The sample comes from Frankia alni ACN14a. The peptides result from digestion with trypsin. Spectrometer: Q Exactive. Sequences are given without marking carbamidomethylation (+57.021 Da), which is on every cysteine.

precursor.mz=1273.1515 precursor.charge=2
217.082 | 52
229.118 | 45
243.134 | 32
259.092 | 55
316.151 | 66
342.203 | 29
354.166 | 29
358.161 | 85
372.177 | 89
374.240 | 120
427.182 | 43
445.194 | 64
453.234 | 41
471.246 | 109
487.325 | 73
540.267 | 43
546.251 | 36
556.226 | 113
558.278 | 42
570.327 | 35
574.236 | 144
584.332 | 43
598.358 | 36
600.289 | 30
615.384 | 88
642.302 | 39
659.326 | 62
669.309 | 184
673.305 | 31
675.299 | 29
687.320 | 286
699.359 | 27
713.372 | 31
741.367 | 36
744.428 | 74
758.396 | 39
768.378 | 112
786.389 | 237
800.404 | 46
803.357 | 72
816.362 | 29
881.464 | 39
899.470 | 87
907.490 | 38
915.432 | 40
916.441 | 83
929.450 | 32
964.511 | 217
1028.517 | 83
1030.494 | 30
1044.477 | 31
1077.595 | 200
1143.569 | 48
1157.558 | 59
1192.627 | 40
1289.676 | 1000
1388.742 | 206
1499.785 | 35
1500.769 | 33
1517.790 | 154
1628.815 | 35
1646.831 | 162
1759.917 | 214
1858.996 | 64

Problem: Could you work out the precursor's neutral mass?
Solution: It is 2544.288 Da, since (m/z − 1.00728) × 2 gives that value.

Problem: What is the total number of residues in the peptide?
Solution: Number of residues: 23.

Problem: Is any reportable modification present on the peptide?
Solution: Nope.

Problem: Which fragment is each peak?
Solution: 374.240 [y4] | 487.325 [y5 +I] | 615.384 [y6 +Q] | 744.428 [y7 +E] | 907.490 [y8 +Y] | 964.511 [y9 +G] | 1077.595 [y10 +I] | 1192.627 [y11 +D] | 1289.676 [y12 +P] | 1388.742 [y13 +V] | 1517.790 [y14 +E] | 1646.831 [y15 +E] | 1759.917 [y16 +L] | 1858.996 [y17 +V] | 217.082 [b2 +SE] | 316.151 [b3 +V] | 445.194 [b4 +E] | 574.236 [b5 +E] | 687.320 [b6 +L] | 786.389 [b7 +V] | 899.470 [b8 +L] | 1028.517 [b9 +E] | 1157.558 [b10 +E] | 598.358 [y6-NH3] | 1499.785 [y14-H2O] | 1500.769 [y14-NH3] | 1628.815 [y15-H2O] | 427.182 [b4-H2O] | 556.226 [b5-H2O] | 669.309 [b6-H2O] | 768.378 [b7-H2O] | 881.464 [b8-H2O] | 659.326 [a6] | 758.396 [a7] | 229.118 [int. EV] | 243.134 [int. EL] | 259.092 [int. EE] | 342.203 [int. ELV] | 354.166 [int. EEL-H2O] | 358.161 [int. EVE] | 372.177 [int. EEL] | 471.246 [int. VEEL] | 675.299 [int. PDIGYE]

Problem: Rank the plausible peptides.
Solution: SEVEELVLEEVPDIGYEQIGGLK
Confidence in the match: confident